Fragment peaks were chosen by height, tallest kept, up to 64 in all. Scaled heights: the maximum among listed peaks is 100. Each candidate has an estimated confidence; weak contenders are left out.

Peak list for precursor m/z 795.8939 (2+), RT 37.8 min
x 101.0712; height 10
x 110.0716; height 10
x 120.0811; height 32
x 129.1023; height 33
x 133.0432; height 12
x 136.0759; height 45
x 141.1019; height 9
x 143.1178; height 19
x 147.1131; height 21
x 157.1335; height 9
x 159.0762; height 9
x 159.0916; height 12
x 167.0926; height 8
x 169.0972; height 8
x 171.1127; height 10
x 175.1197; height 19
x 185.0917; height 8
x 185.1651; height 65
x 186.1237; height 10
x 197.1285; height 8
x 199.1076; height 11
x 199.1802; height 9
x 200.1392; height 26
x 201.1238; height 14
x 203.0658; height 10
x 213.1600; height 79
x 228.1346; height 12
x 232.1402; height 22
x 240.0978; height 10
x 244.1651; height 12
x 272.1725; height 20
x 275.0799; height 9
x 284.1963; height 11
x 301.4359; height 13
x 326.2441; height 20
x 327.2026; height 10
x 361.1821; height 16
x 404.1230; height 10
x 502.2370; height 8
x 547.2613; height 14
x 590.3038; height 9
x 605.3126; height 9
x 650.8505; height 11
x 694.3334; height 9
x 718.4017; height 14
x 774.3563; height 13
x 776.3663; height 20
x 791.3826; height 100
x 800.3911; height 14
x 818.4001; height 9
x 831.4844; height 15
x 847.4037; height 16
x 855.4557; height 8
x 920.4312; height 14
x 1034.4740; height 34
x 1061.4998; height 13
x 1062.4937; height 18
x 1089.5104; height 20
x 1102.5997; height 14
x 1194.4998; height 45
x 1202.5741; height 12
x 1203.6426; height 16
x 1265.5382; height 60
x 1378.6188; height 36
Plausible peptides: {"VILAC[+57.0215]NEPFWE[+57.0215]R": "moderate"}
Observed mass: 1589.773 Da
Explained peaks:
x 101.0712; height 10; annotation ?
x 110.0716; height 10; annotation ?
x 120.0811; height 32; annotation immonium F
x 129.1023; height 33; annotation ?
x 133.0432; height 12; annotation immonium C(cam)
x 136.0759; height 45; annotation ?
x 141.1019; height 9; annotation ?
x 143.1178; height 19; annotation ?
x 147.1131; height 21; annotation ?
x 157.1335; height 9; annotation ?
x 159.0762; height 9; annotation ?
x 159.0916; height 12; annotation immonium W
x 167.0926; height 8; annotation ?
x 169.0972; height 8; annotation ?
x 171.1127; height 10; annotation ?
x 175.1197; height 19; annotation y1+
x 185.0917; height 8; annotation ?
x 185.1651; height 65; annotation a2+
x 186.1237; height 10; annotation ?
x 197.1285; height 8; annotation ?
x 199.1076; height 11; annotation ?
x 199.1802; height 9; annotation ?
x 200.1392; height 26; annotation ?
x 201.1238; height 14; annotation ?
x 203.0658; height 10; annotation ?
x 213.1600; height 79; annotation b2+
x 228.1346; height 12; annotation ?
x 232.1402; height 22; annotation ?
x 240.0978; height 10; annotation ?
x 244.1651; height 12; annotation ?
x 272.1725; height 20; annotation ?
x 275.0799; height 9; annotation internal C[+57.0215]N
x 284.1963; height 11; annotation ?
x 301.4359; height 13; annotation ?
x 326.2441; height 20; annotation b3+
x 327.2026; height 10; annotation ?
x 361.1821; height 16; annotation y2+
x 404.1230; height 10; annotation internal C[+57.0215]NE
x 502.2370; height 8; annotation ?
x 547.2613; height 14; annotation y3+
x 590.3038; height 9; annotation ?
x 605.3126; height 9; annotation ?
x 650.8505; height 11; annotation ?
x 694.3334; height 9; annotation y4+
x 718.4017; height 14; annotation ?
x 774.3563; height 13; annotation y5-NH3+
x 776.3663; height 20; annotation ?
x 791.3826; height 100; annotation y5+
x 800.3911; height 14; annotation b7+
x 818.4001; height 9; annotation ?
x 831.4844; height 15; annotation ?
x 847.4037; height 16; annotation ?
x 855.4557; height 8; annotation ?
x 920.4312; height 14; annotation y6+
x 1034.4740; height 34; annotation y7+
x 1061.4998; height 13; annotation ?
x 1062.4937; height 18; annotation ?
x 1089.5104; height 20; annotation ?
x 1102.5997; height 14; annotation ?
x 1194.4998; height 45; annotation y8+
x 1202.5741; height 12; annotation ?
x 1203.6426; height 16; annotation ?
x 1265.5382; height 60; annotation y9+
x 1378.6188; height 36; annotation y10+

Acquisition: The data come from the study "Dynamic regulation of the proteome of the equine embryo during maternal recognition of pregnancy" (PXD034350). Taxon: Equus caballus. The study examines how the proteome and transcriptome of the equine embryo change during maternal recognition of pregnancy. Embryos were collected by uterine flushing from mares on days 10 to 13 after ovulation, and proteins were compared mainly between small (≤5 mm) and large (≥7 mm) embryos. The protease here was trypsin. MS/MS on Q Exactive HF, fragmentation by HCD.